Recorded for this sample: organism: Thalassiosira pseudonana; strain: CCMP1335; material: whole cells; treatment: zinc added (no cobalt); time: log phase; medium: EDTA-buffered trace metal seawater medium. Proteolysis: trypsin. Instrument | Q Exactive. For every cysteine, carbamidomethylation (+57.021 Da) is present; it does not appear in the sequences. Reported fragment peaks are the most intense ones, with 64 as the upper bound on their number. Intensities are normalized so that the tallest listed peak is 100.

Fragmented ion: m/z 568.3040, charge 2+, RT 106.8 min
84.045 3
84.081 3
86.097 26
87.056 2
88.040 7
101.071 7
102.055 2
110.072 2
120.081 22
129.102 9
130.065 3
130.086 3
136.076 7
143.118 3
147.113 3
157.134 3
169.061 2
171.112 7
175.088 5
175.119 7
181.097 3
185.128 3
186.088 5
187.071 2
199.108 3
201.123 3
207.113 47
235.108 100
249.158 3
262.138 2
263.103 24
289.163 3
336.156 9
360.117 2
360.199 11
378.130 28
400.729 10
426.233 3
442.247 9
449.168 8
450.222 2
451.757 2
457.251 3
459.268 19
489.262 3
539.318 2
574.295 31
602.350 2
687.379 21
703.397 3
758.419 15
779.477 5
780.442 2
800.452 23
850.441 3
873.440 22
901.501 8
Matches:
- SFTPTLNIDK (prob. 0.99)
Modifications: none; Chemical formula: C51H82N12O17; Calculated mass: 1134.5921 Da; Matched intensity: 54%; Bond coverage: 7 of 9; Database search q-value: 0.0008; Protein: RL17A, ribosomal protein 27A 60S large ribosomal subunit (RL27A, B8BVY6); Residues: 68-77; Measured neutral mass: 1134.593 Da; Residues the ladder does not order: S1-F2, N7-I8
Ion assignments:
84.08,imm. K-NH3
86.10,imm. L/I
87.06,imm. N
88.04,imm. D
120.08,imm. F
129.10,y1-H2O
130.09,y1-NH3
147.11,y1
171.11,int. TP-CO
181.10,int. TP-H2O
199.11,int. TP
207.11,a2
235.11,b2
262.14,y2
336.16,b3
400.73,y7++
426.23,int. PTLN
442.25,y8-H2O++
489.26,y4
539.32,int. PTLNI
602.35,y5
703.40,y6
800.45,y7
901.50,y8
Likely co-fragmented peptide: DFDALDVANR, 2+, precursor 568.27. Ions: y1 175.12, b2 263.10, y2 289.16, y3 360.20, b3 378.13, b4 449.17, y4 459.27, y5 574.30, y6 687.38, y7 758.42, y8 873.44